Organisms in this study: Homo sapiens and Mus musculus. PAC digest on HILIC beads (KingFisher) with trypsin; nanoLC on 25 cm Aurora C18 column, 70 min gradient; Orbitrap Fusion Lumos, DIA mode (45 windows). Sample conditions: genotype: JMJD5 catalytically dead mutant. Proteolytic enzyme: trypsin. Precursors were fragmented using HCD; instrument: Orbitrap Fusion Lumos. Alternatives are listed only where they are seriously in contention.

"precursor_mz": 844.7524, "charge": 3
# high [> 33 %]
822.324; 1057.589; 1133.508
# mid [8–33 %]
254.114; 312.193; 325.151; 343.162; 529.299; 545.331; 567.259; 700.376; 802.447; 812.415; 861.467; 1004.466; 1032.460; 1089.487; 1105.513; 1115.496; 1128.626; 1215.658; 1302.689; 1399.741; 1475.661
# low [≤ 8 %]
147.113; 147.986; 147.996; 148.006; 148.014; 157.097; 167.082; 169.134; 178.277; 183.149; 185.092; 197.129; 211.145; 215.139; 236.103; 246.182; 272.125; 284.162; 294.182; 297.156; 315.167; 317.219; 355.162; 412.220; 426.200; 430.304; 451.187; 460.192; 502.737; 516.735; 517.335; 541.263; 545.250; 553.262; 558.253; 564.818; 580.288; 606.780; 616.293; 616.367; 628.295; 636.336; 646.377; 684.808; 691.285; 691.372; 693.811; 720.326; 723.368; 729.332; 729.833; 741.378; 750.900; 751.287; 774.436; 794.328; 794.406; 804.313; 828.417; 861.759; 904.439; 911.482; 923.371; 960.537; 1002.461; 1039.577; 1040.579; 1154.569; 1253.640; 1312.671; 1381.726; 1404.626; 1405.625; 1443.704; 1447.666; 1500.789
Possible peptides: {"MSC[Carbamidomethyl]RESAPLTPSSAPVSQESLAVK": "very high"}
Modified residues: carbamidomethylation on C3
Cleavages seen: 18 of 23
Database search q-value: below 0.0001
From protein: DmX-like protein 1 (DMXL1, Q9Y485)
Location: 2398-2421
Protein's organism: Homo sapiens
Precursor neutral mass: 2531.235 Da
Order taken from the database: M1-S6
Peak labels:
  147.113 y1
  157.097 internal PS-CO
  167.082 internal PS-H2O
  169.134 internal PV-CO
  183.149 internal PL-CO
  185.092 internal PS
  197.129 internal PV
  211.145 internal PL
  215.139 internal LT
  246.182 y2
  254.114 internal PSS-H2O
  272.125 internal PSS
  284.162 internal PVS
  294.182 internal PLT-H2O
  297.156 internal VSQ-H2O
  312.193 internal PLT
  315.167 internal VSQ
  317.219 y3
  343.162 internal PSSA
  412.220 internal PVSQ
  430.304 y4
  451.187 b8-H2O²⁺
  460.192 b8²⁺
  516.735 b9²⁺
  517.335 y5
  529.299 y10²⁺
  541.263 internal PVSQE
  558.253 b10-H2O²⁺
  564.818 y11²⁺
  567.259 b10²⁺
  606.780 b11-H2O²⁺
  628.295 internal PVSQES
  646.377 y6
  691.372 y14-H2O²⁺
  693.811 b13-H2O²⁺
  700.376 y14²⁺
  729.332 b14-H2O²⁺
  729.833 b14-H2O²⁺+i
  750.900 y15²⁺
  751.287 b6
  774.436 y7
  794.328 a7
  804.313 b7-H2O
  822.324 b7
  861.467 y8
  960.537 y9
  1004.466 a9
  1032.460 b9
  1039.577 y10-H2O
  1040.579 y10-H2O+i
  1057.589 y10
  1105.513 a10
  1115.496 b10-H2O
  1128.626 y11
  1133.508 b10
  1215.658 y12
  1302.689 y13
  1381.726 y14-H2O
  1399.741 y14
  1404.626 b13
  1405.625 b13+i
  1447.666 a14
  1475.661 b14
  1500.789 y15